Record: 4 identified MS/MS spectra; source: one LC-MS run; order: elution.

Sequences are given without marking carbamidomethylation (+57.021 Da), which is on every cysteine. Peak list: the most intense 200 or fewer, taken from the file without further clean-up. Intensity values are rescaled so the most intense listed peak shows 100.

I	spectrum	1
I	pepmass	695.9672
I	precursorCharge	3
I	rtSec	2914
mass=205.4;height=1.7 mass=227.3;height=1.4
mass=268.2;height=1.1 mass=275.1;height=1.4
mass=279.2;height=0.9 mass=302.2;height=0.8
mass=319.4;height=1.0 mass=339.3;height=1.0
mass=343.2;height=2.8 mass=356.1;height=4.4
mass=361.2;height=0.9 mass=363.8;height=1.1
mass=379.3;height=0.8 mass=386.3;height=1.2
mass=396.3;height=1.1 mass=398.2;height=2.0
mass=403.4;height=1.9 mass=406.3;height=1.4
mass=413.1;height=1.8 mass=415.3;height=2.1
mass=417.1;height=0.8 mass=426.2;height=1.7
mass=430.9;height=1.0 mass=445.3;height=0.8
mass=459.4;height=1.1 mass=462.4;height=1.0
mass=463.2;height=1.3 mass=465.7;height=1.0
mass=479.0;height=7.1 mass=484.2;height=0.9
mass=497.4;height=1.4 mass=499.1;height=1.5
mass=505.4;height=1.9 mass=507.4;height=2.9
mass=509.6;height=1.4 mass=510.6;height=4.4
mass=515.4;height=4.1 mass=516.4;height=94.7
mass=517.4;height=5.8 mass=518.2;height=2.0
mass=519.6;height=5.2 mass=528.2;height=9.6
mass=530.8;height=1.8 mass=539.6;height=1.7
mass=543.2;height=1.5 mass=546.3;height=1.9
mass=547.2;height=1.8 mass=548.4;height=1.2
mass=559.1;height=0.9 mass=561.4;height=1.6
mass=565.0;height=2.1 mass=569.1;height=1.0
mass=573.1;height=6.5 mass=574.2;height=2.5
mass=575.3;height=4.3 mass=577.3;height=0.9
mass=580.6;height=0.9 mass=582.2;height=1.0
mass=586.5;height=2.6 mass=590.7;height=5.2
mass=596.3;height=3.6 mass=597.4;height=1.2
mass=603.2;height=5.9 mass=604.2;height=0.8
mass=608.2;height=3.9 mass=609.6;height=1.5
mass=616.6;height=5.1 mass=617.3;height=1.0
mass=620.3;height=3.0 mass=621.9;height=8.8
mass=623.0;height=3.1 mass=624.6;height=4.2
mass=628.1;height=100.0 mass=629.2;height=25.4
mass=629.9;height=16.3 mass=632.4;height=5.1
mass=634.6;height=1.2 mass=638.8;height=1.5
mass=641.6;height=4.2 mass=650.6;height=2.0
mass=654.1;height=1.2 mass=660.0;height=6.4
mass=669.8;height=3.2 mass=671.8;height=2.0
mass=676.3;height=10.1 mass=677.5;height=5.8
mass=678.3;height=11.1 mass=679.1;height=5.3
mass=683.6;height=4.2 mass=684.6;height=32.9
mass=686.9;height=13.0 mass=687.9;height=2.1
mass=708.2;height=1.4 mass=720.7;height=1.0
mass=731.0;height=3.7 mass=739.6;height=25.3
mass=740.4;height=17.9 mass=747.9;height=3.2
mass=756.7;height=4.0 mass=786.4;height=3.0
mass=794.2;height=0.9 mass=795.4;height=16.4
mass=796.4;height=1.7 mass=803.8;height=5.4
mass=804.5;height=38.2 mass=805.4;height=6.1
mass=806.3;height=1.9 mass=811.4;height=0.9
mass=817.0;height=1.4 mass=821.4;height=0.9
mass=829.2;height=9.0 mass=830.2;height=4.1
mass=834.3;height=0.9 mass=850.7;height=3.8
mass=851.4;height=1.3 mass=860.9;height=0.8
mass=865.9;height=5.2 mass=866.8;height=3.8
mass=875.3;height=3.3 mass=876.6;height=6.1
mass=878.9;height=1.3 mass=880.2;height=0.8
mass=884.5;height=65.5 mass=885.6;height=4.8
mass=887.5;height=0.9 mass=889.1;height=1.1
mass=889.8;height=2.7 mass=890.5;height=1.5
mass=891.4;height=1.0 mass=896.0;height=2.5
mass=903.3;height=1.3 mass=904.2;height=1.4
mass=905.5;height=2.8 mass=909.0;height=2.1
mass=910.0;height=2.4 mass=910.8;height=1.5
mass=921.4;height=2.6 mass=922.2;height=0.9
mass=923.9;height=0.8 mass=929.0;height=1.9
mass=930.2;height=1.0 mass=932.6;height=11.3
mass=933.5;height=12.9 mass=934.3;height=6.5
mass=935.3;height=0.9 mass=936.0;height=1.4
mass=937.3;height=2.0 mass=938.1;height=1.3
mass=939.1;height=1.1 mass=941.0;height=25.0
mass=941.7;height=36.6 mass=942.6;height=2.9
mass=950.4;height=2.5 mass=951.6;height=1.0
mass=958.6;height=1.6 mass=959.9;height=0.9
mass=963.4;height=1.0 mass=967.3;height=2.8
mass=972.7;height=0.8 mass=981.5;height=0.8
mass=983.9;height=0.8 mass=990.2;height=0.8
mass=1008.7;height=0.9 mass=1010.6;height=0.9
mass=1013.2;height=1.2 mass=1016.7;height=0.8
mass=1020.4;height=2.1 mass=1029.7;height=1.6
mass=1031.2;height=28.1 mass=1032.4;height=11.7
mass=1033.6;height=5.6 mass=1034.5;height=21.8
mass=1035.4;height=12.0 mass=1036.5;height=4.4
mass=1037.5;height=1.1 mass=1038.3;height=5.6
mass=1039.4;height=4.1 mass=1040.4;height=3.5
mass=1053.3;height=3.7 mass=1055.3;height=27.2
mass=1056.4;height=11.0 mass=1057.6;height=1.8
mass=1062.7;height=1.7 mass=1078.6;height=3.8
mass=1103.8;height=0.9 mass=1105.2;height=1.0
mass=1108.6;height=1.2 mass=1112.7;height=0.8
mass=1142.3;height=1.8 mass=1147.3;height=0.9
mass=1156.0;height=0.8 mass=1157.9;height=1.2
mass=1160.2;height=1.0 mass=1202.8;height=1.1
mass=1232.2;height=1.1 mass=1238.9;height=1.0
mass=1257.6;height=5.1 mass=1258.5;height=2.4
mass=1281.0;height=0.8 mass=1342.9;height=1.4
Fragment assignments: [(575.3, "y4"), (676.3, "y5"), (1031.2, "y8"), (516.4, "y8++"), (739.6, "y12++"), (804.5, "y13++"), (884.5, "y14++"), (941.7, "y15++"), (628.1, "y15+++"), (479.0, "b4"), (608.2, "b5"), (829.2, "b7"), (1055.3, "b9"), (528.2, "b9++"), (967.3, "b16++"), (795.4, "y13-H2O++"), (932.6, "y15-H2O++"), (621.9, "y15-H2O+++"), (830.2, "b7 isotope"), (1032.4, "y8 isotope"), (1056.4, "b9 isotope")]
Top candidate: GFNCESK[Label:13C(6)]PEPEETCFDK[Label:13C(6)] [99%]
Mods: a heavy SILAC label on K7 and a heavy SILAC label on K17 | Calculated monoisotopic mass: 2084.8858 Da | Matched intensity: 49% | Taxon: Mus musculus

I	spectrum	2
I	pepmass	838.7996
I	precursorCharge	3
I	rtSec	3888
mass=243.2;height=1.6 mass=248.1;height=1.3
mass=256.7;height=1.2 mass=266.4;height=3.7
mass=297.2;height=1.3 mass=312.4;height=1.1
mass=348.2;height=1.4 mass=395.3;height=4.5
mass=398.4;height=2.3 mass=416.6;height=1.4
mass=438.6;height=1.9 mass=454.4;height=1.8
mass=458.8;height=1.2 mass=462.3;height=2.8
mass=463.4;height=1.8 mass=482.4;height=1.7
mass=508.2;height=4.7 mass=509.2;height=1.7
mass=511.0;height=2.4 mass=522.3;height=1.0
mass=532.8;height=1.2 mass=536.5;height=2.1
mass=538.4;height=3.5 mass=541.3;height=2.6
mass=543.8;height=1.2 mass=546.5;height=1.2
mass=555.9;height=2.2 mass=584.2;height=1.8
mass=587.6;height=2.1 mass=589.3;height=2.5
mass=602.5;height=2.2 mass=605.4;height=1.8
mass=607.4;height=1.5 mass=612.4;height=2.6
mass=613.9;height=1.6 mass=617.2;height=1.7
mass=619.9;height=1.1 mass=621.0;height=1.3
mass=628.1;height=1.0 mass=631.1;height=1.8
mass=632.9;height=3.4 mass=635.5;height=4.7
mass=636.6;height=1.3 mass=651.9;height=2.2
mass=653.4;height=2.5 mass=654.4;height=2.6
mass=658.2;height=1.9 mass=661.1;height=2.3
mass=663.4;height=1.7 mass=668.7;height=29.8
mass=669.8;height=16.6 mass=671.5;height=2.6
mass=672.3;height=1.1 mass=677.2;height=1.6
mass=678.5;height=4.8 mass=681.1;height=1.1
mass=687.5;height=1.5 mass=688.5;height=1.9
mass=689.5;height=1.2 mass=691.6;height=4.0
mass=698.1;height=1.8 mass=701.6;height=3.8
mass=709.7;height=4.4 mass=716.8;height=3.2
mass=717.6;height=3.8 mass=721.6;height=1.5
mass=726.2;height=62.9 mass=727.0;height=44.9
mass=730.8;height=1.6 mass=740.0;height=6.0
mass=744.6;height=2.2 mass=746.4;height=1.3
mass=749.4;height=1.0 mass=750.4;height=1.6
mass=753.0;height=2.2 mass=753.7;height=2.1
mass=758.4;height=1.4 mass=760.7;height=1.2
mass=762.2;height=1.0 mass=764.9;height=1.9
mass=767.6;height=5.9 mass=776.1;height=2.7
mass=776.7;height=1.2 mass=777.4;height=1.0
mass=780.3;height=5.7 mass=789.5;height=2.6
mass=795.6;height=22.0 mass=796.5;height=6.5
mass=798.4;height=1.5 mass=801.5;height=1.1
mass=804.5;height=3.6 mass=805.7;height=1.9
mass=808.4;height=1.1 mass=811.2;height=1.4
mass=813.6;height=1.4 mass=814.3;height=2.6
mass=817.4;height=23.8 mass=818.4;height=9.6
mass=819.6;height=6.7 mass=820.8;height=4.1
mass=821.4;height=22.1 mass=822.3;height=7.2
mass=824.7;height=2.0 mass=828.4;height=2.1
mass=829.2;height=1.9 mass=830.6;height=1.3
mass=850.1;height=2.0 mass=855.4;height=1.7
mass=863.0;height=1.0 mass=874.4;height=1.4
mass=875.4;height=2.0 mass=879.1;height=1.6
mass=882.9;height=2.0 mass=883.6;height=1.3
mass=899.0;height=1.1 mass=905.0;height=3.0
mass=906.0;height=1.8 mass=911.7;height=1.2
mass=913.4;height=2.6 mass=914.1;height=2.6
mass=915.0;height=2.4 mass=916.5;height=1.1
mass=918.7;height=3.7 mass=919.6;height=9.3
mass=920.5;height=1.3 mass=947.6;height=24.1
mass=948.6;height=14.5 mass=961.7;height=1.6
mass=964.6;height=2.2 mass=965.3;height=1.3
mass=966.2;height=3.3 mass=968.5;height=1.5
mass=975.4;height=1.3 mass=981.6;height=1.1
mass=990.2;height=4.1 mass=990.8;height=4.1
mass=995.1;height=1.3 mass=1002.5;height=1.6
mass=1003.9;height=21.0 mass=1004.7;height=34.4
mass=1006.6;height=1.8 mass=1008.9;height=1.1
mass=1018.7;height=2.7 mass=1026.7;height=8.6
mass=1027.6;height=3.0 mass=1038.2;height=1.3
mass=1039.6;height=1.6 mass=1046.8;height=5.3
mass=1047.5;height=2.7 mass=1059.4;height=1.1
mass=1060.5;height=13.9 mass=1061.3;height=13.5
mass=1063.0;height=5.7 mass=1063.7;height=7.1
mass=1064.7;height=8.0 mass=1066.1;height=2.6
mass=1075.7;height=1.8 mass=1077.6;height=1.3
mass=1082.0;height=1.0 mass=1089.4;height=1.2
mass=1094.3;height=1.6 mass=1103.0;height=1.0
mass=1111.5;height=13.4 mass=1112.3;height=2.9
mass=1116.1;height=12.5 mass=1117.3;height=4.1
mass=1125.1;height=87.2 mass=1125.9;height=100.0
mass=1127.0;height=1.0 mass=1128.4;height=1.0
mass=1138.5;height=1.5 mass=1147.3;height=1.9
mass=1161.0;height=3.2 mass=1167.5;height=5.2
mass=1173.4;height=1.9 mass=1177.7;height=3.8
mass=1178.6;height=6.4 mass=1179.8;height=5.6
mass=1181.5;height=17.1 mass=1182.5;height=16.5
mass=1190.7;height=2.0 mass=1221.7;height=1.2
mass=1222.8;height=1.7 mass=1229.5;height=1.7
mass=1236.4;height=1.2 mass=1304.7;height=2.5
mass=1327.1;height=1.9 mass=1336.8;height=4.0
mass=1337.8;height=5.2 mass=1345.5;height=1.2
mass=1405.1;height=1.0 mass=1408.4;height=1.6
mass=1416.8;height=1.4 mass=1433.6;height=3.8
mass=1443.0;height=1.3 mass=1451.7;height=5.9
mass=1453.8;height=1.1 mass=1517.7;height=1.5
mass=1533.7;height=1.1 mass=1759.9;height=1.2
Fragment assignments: [(266.4, "y2"), (395.3, "y3"), (678.5, "y6"), (964.6, "y10"), (1063.7, "y11"), (1178.6, "y12"), (914.1, "y17++"), (1026.7, "y19++"), (462.3, "b4"), (817.4, "b7"), (1336.8, "b11"), (668.7, "b11++"), (1451.7, "b12"), (726.2, "b12++"), (776.1, "b13++"), (804.5, "b14++"), (1003.9, "b19++"), (1060.5, "b20++"), (1125.1, "b21++"), (1181.5, "b22++"), (671.5, "b6-NH3"), (1116.1, "b21-H2O++"), (947.6, "b18++ or y10-NH3"), (672.3, "b6-NH3 isotope"), (818.4, "b7 isotope"), (1179.8, "y12 isotope")]
Top candidate: IVSR[Label:13C(6)]PEELR[Label:13C(6)]EDDVGTGAGLLEIK[Label:13C(6)] [99%]
Mods: a heavy SILAC label on R4, a heavy SILAC label on R9 and a heavy SILAC label on K23 | Calculated monoisotopic mass: 2513.3835 Da | Matched intensity: 36% | Taxon: Mus musculus

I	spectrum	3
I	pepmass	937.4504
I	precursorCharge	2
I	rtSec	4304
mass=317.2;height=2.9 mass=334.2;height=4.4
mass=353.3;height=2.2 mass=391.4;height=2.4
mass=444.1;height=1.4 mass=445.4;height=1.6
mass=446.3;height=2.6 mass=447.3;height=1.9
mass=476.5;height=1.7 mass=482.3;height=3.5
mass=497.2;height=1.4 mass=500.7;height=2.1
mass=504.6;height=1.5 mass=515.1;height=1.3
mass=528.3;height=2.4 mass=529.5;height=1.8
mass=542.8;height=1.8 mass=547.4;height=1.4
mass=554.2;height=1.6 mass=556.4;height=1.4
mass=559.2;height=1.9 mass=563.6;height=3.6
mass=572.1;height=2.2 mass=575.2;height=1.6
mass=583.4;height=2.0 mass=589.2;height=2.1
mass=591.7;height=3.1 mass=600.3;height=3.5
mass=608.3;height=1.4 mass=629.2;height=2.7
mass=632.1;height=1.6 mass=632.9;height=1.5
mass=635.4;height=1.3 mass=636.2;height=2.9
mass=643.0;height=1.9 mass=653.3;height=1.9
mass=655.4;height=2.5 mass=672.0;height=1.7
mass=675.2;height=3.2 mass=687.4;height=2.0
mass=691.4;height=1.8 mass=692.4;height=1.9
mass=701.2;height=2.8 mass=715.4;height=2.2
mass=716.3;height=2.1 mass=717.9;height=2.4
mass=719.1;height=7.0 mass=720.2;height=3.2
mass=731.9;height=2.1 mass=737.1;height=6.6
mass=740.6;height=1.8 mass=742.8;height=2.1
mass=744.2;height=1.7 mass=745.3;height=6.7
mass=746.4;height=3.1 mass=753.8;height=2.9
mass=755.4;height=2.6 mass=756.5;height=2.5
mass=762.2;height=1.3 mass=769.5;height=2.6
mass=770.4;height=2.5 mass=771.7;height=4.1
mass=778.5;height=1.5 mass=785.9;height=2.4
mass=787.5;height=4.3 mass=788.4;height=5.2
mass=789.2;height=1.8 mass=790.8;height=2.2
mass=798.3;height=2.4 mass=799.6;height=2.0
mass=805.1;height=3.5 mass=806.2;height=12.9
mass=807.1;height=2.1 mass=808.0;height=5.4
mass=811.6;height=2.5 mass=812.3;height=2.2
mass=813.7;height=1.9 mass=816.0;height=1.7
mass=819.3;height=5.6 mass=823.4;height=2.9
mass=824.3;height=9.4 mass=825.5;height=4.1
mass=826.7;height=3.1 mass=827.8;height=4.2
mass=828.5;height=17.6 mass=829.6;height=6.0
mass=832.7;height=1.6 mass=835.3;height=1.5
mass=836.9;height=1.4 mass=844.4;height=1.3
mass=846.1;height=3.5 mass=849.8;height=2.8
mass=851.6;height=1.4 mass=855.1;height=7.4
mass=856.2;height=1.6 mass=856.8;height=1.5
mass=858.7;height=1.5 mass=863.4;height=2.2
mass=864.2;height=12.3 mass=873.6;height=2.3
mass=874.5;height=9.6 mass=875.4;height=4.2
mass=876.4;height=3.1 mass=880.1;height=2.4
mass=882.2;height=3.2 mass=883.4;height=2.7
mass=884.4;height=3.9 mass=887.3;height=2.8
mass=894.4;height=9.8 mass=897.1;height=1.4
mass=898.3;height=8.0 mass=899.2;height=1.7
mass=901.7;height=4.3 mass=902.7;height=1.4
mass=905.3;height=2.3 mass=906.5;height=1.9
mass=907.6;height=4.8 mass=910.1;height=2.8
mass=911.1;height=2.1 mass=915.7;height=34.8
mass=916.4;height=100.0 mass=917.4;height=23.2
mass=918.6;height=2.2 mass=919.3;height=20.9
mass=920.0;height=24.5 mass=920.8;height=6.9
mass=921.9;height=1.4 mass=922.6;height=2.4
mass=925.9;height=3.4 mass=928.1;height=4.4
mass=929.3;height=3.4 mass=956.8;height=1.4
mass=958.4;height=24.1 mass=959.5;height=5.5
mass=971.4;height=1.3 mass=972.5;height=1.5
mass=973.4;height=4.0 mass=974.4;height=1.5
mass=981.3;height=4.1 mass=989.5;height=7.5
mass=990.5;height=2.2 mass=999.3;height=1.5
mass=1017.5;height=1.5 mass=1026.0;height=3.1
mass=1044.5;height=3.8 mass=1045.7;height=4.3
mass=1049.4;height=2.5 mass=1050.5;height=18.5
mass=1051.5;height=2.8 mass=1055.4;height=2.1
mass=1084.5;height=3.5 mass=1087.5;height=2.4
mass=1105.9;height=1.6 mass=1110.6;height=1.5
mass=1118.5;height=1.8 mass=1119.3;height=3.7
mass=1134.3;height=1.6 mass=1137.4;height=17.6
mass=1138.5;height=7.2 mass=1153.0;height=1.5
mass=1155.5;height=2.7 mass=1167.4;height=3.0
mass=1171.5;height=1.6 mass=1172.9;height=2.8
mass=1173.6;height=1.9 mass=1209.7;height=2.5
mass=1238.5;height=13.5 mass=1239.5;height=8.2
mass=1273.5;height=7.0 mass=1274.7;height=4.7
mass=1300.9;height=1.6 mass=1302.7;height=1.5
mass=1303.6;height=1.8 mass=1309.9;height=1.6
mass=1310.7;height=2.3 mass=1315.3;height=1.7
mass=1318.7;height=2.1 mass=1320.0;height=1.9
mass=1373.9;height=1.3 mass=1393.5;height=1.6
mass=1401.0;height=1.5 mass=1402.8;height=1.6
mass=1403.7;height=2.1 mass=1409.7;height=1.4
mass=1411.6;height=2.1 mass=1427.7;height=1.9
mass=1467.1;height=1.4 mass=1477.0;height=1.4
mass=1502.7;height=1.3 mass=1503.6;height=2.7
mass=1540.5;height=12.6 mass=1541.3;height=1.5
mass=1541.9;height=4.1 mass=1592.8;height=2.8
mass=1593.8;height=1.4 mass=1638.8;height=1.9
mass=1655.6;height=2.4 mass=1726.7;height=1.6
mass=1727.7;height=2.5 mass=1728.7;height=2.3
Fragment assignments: [(334.2, "y2"), (819.3, "y7"), (916.4, "y8"), (1050.5, "y9"), (1137.4, "y10"), (1238.5, "y11"), (636.2, "b5"), (824.3, "b7"), (958.4, "b8"), (1055.4, "b9"), (1411.6, "b13"), (1540.5, "b14"), (864.2, "b15++"), (898.3, "y8-H2O"), (806.2, "b7-H2O"), (807.1, "b7-H2O isotope"), (825.5, "b7 isotope"), (899.2, "y8-H2O isotope"), (917.4, "y8 isotope"), (959.5, "b8 isotope"), (1051.5, "y9 isotope"), (1138.5, "y10 isotope"), (1239.5, "y11 isotope"), (1541.3, "b14 isotope")]
Top candidate: IMYDLTSK[Label:13C(6)]PPGTTEWE [99%]
Mods: a heavy SILAC label on K8 | Calculated monoisotopic mass: 1872.8911 Da | Matched intensity: 35% | Taxon: Mus musculus

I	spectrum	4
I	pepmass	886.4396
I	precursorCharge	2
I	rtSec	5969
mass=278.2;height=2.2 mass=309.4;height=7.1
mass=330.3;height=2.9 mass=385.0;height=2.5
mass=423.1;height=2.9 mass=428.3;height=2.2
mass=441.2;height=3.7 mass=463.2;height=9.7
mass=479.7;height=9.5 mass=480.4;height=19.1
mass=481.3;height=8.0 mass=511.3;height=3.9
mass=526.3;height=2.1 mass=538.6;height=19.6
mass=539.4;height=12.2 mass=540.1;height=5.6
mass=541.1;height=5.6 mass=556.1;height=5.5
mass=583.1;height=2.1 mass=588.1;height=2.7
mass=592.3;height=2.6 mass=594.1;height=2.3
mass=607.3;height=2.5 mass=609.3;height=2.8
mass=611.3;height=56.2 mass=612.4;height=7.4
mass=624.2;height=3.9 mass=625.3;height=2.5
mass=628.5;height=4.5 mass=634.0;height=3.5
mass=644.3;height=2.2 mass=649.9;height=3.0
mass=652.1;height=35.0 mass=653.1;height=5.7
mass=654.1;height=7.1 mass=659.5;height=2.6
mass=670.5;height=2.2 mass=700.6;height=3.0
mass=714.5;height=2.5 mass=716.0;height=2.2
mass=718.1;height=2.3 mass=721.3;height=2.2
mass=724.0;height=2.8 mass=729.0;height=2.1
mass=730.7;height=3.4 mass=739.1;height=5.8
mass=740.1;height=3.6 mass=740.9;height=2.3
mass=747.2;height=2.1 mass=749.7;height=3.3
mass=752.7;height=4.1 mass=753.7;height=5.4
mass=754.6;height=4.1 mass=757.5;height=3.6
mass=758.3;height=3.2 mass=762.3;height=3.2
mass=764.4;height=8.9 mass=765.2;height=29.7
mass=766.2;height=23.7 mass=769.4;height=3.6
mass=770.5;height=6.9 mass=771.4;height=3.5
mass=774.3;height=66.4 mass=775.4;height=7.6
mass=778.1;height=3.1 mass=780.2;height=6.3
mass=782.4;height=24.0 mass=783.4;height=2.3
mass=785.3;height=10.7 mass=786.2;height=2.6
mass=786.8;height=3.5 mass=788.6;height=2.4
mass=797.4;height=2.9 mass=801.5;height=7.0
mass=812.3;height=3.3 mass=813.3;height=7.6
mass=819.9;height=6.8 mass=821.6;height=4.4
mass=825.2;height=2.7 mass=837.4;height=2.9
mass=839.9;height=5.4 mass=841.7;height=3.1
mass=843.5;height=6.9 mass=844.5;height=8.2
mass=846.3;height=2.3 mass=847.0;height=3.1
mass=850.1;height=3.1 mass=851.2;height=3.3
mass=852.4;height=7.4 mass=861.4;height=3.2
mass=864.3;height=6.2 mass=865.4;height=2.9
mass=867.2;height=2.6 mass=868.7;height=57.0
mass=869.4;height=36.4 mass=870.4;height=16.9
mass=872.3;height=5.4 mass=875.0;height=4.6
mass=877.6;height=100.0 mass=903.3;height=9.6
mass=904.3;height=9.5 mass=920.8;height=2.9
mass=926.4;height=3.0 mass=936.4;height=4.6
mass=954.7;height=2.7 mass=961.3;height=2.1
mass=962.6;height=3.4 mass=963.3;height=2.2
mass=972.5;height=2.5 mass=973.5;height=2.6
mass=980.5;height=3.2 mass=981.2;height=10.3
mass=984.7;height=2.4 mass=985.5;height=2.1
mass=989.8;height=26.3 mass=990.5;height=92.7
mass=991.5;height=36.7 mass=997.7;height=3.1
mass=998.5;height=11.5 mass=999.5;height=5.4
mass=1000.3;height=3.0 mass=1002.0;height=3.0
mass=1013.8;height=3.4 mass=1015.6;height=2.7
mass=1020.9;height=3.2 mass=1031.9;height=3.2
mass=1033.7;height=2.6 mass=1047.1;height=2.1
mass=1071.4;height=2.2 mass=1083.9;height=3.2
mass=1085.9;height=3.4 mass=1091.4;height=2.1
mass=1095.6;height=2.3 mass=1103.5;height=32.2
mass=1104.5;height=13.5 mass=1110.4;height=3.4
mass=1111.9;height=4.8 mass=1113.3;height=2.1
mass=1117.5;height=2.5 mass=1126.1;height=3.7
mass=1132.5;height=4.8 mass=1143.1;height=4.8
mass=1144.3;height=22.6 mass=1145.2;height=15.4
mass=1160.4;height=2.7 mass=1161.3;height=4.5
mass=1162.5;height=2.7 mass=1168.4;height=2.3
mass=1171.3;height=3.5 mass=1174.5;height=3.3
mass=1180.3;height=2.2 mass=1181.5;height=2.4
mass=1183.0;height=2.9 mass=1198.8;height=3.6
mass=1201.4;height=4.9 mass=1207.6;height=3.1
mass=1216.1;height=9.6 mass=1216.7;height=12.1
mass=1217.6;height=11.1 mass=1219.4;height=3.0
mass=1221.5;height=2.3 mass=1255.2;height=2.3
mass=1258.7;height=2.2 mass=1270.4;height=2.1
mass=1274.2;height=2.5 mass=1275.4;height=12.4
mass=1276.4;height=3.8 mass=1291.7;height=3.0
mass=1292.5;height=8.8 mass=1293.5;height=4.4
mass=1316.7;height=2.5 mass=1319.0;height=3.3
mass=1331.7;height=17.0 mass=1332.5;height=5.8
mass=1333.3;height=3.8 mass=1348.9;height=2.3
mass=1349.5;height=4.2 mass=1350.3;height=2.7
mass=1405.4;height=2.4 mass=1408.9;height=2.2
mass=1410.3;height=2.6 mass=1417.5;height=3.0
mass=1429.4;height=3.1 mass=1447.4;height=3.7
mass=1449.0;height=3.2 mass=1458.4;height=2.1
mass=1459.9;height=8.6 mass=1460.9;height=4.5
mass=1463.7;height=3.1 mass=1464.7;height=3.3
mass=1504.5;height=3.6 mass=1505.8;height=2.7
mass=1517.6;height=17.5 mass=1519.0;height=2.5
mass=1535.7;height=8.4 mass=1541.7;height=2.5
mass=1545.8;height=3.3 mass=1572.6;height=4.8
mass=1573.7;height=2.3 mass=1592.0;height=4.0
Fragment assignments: [(480.4, "y5"), (611.3, "y6"), (774.3, "y7"), (903.3, "y8"), (990.5, "y9"), (1103.5, "y10"), (1216.7, "y11"), (1331.7, "y12"), (441.2, "b4"), (782.4, "b7"), (998.5, "b9"), (1292.5, "b11"), (1349.5, "b12"), (1463.7, "b13"), (463.2, "y5-NH3"), (764.4, "b7-H2O"), (980.5, "b9-H2O"), (1517.6, "b14-NH3"), (877.6, "prec-H2O++"), (481.3, "y5 isotope"), (612.4, "y6 isotope"), (775.4, "y7 isotope"), (783.4, "b7 isotope"), (991.5, "y9 isotope"), (999.5, "b9 isotope"), (1104.5, "y10 isotope"), (1217.6, "y11 isotope"), (1293.5, "b11 isotope"), (1464.7, "b13 isotope")]
Top candidate: QALQDLLSEYMGNAGR[Label:13C(6)] [99%]
Mods: a heavy SILAC label on R16 | Calculated monoisotopic mass: 1770.8666 Da | Matched intensity: 40% | Taxon: Mus musculus

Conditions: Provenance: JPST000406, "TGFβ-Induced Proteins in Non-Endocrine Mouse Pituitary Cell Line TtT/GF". The sample originates from Mus musculus. The sample: strain: TtT/GF; material: cultured cells; silac mix: vehicle (light) and TGFβ (heavy); fraction: fraction 3. enzyme=trypsin. Acquisition instrument: LTQ Orbitrap. MS2 resolution: low (0.5 m/z tolerance).